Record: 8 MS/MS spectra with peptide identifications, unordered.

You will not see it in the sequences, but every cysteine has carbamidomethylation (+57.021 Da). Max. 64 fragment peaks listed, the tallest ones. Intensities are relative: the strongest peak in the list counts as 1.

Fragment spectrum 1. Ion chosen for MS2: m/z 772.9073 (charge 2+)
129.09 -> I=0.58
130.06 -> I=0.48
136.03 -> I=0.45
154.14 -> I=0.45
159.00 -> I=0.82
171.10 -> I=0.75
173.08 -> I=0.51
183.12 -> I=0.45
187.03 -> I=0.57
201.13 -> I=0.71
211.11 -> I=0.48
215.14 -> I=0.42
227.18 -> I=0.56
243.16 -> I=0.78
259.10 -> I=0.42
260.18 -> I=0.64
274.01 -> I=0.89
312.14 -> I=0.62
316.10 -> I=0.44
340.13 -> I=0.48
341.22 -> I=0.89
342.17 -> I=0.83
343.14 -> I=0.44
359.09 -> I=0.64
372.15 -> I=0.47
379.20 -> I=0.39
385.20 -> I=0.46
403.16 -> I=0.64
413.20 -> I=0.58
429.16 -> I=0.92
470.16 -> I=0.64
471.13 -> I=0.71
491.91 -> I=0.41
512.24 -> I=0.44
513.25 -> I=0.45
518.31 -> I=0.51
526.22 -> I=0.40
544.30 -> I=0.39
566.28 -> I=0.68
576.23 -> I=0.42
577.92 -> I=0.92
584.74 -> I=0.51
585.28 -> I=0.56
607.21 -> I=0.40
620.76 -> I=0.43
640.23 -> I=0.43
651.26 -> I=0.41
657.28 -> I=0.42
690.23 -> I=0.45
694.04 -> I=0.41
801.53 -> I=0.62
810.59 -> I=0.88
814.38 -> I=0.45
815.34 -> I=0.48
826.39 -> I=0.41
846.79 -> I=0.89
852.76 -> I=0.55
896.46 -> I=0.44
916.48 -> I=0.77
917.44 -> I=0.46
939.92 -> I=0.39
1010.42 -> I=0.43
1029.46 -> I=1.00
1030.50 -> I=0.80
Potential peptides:
#1 SGEELIDIAVEELK - 0.90
Molecular formula: C67H113N15O26
Calculated monoisotopic mass: 1543.7981 Da
Explained intensity: 19%
Bonds covered: 7 of 13
Stretches of unproven order: S1-E3, I8-V10, L13-K14
Peak assignments: 260.18: y2; 518.31: y4; 801.53: y7; 916.48: y8; 1029.46: y9; 274.01: b3; 403.16: b4; 129.09: y1-H2O; 917.44: y8 iso1; 1030.50: y9 iso1

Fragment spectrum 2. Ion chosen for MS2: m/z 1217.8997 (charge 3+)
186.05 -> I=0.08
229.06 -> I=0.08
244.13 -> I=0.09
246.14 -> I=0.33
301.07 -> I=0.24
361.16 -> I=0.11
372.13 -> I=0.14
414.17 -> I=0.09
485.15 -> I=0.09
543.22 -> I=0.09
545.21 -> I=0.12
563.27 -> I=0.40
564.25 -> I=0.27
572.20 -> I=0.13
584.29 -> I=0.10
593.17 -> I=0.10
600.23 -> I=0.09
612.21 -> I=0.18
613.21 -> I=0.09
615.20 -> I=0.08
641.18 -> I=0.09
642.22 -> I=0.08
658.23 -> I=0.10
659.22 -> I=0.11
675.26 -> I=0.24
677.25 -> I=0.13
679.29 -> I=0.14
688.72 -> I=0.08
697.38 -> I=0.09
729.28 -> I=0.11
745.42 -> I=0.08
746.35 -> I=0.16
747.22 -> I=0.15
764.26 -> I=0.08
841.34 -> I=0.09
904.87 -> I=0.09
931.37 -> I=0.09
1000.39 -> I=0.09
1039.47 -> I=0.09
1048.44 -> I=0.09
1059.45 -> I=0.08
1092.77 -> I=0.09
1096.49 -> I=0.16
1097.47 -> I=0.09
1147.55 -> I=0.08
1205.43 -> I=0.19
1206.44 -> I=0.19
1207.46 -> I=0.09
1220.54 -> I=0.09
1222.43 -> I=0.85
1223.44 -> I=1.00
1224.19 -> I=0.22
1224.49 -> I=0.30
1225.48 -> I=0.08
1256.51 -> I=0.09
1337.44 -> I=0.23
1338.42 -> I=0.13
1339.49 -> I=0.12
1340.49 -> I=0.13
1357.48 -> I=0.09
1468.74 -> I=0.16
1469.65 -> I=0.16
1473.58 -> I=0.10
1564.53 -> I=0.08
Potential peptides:
#1 DQGFNLANSEAGSTIANADLVLIDPGNNYSNDDAR - 0.90
Molecular formula: C152H235N45O60
Calculated monoisotopic mass: 3650.6721 Da
Explained intensity: 40%
Bonds covered: 11 of 34
From protein: Hemolysin-type calcium-binding region (Tery_1355, Q116A6)
Stretches of unproven order: D1-Q2, F4-L6, N8-A11, G12-I23, G26-Y29, S30-D32, A34-R35
Peak assignments: 246.14: y2; 361.16: y3; 677.25: y6; 563.27: y10++; 1222.43: y11; 1337.44: y12; 244.13: b2; 301.07: b3; 675.26: b6; 746.35: b7; 1147.55: b11; 229.06: y2-NH3; 572.20: y5-H2O; 659.22: y6-H2O; 1205.43: y11-NH3; 545.21: b5-NH3; 658.23: b6-NH3; 729.28: b7-NH3; 1048.44: a10; 1338.42: y12 iso1

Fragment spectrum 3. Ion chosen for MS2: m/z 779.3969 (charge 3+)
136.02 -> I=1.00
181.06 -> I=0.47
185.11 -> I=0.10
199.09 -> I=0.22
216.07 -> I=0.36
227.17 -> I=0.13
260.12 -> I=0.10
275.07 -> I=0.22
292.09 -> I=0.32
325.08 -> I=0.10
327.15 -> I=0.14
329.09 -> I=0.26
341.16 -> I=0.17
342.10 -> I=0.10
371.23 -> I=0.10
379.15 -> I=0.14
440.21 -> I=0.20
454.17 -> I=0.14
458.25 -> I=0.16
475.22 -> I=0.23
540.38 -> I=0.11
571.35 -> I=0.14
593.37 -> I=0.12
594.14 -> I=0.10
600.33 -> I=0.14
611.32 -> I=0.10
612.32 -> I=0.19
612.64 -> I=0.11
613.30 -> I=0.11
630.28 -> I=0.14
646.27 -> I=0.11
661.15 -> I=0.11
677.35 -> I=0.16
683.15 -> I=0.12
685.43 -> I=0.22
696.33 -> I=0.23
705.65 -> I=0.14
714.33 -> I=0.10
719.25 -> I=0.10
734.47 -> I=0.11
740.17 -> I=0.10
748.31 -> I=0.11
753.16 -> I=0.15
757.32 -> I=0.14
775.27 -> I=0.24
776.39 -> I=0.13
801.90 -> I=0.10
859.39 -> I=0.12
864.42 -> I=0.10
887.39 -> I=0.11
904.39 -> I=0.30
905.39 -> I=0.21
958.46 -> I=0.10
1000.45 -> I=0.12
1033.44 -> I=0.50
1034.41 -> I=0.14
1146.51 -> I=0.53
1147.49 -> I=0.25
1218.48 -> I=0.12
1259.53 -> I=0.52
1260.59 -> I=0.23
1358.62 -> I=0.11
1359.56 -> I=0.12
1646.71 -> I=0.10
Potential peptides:
#1 YQSQLAGTEVLLEEYHSQLK - 0.99
Molecular formula: C104H162N26O35
Calculated monoisotopic mass: 2335.1696 Da
Explained intensity: 53%
Bonds covered: 13 of 19
From protein: Chromosome segregation ATPase-like protein (Tery_1497, Q115P0)
Stretches of unproven order: Y1-Q2, Q4-L5, A6-G7, T8-E9, S17-Q18, L19-K20
Peak assignments: 260.12: y2; 475.22: y4; 612.32: y5; 775.27: y6; 904.39: y7; 1033.44: y8; 1146.51: y9; 1259.53: y10; 630.28: y10++; 1358.62: y11; 859.39: y15++; 292.09: b2; 379.15: b3; 748.31: b7; 371.23: y3-NH3; 458.25: y4-NH3; 757.32: y6-H2O; 887.39: y7-NH3; 275.07: b2-NH3; 136.02: imm. Y; 776.39: y6 iso1; 905.39: y7 iso1; 1034.41: y8 iso1; 1147.49: y9 iso1; 1260.59: y10 iso1; 1359.56: y11 iso1

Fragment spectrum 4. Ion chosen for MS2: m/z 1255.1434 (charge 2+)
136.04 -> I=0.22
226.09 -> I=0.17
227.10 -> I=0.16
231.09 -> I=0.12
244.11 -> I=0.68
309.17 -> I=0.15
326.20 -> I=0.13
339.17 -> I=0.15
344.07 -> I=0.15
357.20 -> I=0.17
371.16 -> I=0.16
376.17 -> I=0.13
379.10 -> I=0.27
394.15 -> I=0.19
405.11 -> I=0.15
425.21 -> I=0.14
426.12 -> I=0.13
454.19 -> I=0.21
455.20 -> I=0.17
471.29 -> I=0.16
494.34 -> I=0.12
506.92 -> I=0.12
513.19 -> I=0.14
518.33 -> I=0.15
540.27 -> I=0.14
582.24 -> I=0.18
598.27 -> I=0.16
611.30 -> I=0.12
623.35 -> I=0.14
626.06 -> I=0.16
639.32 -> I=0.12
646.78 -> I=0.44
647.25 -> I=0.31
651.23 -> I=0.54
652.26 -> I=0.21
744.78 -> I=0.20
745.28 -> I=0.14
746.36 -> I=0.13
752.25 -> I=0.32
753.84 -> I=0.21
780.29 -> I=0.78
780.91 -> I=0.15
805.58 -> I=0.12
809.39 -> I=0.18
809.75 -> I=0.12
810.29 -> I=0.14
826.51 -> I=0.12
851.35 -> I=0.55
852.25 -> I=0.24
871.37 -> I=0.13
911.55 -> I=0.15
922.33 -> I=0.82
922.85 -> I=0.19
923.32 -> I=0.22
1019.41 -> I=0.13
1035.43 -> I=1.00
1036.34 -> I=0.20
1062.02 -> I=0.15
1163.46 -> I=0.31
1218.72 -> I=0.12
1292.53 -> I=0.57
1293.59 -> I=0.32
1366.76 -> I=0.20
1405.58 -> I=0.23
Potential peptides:
#1 [Gln->pyro-Glu]-QESSVHEAAIQEITEYLQILPK - 0.99
Molecular formula: C112H177N27O38
Calculated monoisotopic mass: 2508.2748 Da
Explained intensity: 56%
Bonds covered: 12 of 21
From protein: Phosphoenolpyruvate carboxylase (ppc, Q117S5)
Stretches of unproven order: Q1-H6, E15-L17, Q18-I19, P21-K22
Peak assignments: 244.11: y2; 357.20: y3; 598.27: y5; 651.23: b6; 780.29: b7; 851.35: b8; 922.33: b9; 1035.43: b10; 1163.46: b11; 582.24: b11++; 1292.53: b12; 646.78: b12++; 1405.58: b13; 753.84: b14++; 226.09: y2-H2O; 339.17: y3-H2O; 752.25: a7; 136.04: imm. Y; 652.26: b6 iso1; 852.25: b8 iso1; 1036.34: b10 iso1; 1293.59: b12 iso1

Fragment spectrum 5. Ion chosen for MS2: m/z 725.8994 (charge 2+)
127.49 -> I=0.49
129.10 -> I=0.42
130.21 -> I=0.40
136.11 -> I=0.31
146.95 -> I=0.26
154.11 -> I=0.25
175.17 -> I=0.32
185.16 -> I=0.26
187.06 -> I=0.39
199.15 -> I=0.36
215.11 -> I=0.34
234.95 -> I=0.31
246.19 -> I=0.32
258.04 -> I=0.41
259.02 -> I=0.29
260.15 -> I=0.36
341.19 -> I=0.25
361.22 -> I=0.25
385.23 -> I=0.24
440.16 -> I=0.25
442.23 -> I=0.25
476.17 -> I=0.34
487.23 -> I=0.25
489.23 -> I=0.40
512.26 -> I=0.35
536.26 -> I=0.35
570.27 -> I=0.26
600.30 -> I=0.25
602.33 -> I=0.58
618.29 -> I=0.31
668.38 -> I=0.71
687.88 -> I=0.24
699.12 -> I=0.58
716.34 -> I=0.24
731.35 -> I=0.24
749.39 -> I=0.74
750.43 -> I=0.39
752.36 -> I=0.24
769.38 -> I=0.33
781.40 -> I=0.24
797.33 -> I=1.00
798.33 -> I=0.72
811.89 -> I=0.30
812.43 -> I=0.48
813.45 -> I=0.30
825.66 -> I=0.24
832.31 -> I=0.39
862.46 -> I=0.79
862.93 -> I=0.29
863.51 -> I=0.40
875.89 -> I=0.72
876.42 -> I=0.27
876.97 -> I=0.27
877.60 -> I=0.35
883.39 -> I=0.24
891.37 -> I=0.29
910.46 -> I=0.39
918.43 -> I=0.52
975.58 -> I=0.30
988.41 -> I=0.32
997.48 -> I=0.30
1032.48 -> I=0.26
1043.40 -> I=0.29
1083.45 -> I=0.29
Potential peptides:
#1 SSTEAIIFSILNR - 0.85
Molecular formula: C64H107N17O21
Calculated monoisotopic mass: 1449.7827 Da
Explained intensity: 20%
Bonds covered: 4 of 12
From protein: Effector-associated domain-containing protein (Tery_1424, Q115V4)
Stretches of unproven order: S1-A5, S9-R13
Peak assignments: 602.33: y5; 749.39: y6; 862.46: y7; 975.58: y8; 476.17: b5; 385.23: y3-NH3; 731.35: y6-H2O; 258.04: b3-H2O; 146.95: a2; 175.17: y1 or b2; 750.43: y6 iso1

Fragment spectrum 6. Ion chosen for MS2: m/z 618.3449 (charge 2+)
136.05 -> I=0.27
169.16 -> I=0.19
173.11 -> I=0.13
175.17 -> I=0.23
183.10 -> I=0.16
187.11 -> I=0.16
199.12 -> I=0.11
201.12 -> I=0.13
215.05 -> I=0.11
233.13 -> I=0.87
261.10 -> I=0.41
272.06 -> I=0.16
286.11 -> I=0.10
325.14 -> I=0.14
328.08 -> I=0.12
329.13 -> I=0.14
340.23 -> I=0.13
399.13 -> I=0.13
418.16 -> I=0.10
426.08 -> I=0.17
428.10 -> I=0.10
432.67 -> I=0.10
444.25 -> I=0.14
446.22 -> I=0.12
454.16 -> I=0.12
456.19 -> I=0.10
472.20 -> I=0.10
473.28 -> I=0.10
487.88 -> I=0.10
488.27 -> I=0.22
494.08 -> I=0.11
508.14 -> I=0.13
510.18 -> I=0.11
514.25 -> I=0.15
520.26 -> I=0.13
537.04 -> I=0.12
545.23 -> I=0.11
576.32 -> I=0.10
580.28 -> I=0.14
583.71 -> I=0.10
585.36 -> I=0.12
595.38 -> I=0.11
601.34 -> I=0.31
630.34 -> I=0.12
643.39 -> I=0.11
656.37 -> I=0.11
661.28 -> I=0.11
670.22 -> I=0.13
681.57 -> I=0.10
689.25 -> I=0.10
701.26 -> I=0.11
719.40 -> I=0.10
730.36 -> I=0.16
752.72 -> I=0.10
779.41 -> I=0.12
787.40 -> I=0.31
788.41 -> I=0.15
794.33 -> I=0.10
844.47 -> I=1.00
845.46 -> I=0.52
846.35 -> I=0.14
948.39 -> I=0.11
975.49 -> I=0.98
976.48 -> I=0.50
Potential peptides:
#1 FLMGGEISLLR - 0.99
Molecular formula: C56H94N14O15S
Calculated monoisotopic mass: 1234.6744 Da
Explained intensity: 48%
Bonds covered: 8 of 10
From protein: ATPase (AAA+ superfamily)-like (Tery_3115, Q10ZS6)
Stretches of unproven order: F1-L2, S8-L9
Peak assignments: 175.17: y1; 488.27: y4; 601.34: y5; 730.36: y6; 787.40: y7; 844.47: y8; 975.49: y9; 261.10: b2; 948.39: b9; 233.13: a2; 788.41: y7 iso1; 845.46: y8 iso1; 976.48: y9 iso1

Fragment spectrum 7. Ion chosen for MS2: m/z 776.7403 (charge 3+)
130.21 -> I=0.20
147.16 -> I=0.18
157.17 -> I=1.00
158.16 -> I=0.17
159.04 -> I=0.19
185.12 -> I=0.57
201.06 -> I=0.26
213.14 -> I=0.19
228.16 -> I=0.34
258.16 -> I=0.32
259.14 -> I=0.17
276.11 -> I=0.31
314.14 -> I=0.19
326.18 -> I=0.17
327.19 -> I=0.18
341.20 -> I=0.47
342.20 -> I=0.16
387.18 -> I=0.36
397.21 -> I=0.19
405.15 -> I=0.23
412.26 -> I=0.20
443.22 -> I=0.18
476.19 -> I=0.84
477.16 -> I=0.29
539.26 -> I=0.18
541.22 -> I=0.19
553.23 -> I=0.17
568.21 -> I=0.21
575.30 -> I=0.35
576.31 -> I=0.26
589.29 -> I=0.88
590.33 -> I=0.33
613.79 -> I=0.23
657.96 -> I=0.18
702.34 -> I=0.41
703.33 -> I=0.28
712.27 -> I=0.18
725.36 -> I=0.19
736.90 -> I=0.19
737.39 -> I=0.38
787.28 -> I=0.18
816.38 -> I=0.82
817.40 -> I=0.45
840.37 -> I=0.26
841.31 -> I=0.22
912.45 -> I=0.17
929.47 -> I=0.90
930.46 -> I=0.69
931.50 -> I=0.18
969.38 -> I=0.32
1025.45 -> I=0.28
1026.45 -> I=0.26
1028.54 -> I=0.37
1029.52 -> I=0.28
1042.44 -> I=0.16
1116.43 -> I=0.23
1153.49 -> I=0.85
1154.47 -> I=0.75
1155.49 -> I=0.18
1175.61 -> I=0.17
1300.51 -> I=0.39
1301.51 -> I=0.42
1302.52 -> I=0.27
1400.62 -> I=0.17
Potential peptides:
#1 ALESLTHTGDQFVLNILAEEK - 0.99
Molecular formula: C103H166N26O35
Calculated monoisotopic mass: 2327.2009 Da
Explained intensity: 55%
Bonds covered: 14 of 20
From protein: Flavin reductase-like, FMN-binding (Tery_0770, Q117X8)
Stretches of unproven order: A1-L2, L5-D10
Peak assignments: 147.16: y1; 276.11: y2; 405.15: y3; 476.19: y4; 589.29: y5; 702.34: y6; 816.38: y7; 929.47: y8; 1028.54: y9; 1175.61: y10; 185.12: b2; 314.14: b3; 201.06: b4++; 1025.45: b10; 1153.49: b11; 1300.51: b12; 387.18: y3-H2O; 912.45: y8-NH3; 568.21: b11-H2O++; 157.17: a2; 477.16: y4 iso1; 590.33: y5 iso1; 817.40: y7 iso1; 1029.52: y9 iso1; 1154.47: b11 iso1

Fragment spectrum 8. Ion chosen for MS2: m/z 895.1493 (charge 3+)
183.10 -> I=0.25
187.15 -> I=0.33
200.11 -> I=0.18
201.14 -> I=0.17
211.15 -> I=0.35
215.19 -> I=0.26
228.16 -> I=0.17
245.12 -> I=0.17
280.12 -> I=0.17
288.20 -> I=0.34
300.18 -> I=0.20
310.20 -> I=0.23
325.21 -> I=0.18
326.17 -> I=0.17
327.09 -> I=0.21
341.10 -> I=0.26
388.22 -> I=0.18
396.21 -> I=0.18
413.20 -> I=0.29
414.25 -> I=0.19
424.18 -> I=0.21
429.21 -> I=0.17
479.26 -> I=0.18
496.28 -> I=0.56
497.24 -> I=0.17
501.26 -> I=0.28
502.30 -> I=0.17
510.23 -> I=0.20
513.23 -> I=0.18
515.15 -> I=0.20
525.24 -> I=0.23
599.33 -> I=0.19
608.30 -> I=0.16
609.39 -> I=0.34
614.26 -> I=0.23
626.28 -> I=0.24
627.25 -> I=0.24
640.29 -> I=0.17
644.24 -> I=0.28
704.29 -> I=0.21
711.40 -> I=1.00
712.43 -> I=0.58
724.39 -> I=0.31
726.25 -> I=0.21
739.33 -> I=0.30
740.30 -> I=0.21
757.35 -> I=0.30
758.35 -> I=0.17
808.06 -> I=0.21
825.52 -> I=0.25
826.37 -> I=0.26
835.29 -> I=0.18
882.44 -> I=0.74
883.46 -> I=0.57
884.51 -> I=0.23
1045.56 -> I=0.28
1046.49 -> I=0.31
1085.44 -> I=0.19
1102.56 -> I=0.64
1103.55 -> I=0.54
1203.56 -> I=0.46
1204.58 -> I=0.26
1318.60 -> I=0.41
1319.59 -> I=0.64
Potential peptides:
#1 ITESVNIPLVADIDTGYGNPLNVIR - 0.99
Molecular formula: C119H195N31O39
Calculated monoisotopic mass: 2682.4228 Da
Explained intensity: 47%
Bonds covered: 13 of 24
From protein: 2-methylisocitrate lyase (Tery_4268, Q10WV9)
Stretches of unproven order: I1-T2, E3-N6, P8-I13, N22-V23, I24-R25
Peak assignments: 288.20: y2; 501.26: y4; 614.26: y5; 711.40: y6; 825.52: y7; 882.44: y8; 1045.56: y9; 1102.56: y10; 1203.56: y11; 1318.60: y12; 215.19: b2; 644.24: b6; 757.35: b7; 626.28: b6-H2O; 739.33: b7-H2O; 187.15: a2; 826.37: a8; 413.20: b4-H2O or y7++; 627.25: b6-NH3 or b12++; 712.43: y6 iso1; 758.35: b7 iso1; 1103.55: y10 iso1; 1204.58: y11 iso1

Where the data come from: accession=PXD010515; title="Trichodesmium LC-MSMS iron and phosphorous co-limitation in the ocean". The biological material was derived from Trichodesmium erythraeum IMS101. Recorded for this sample: strain: IMS101. The proteins were cleaved with trypsin. For these measurements the instrument was Orbitrap Fusion. Expect fragment mass errors of up to 0.5 m/z.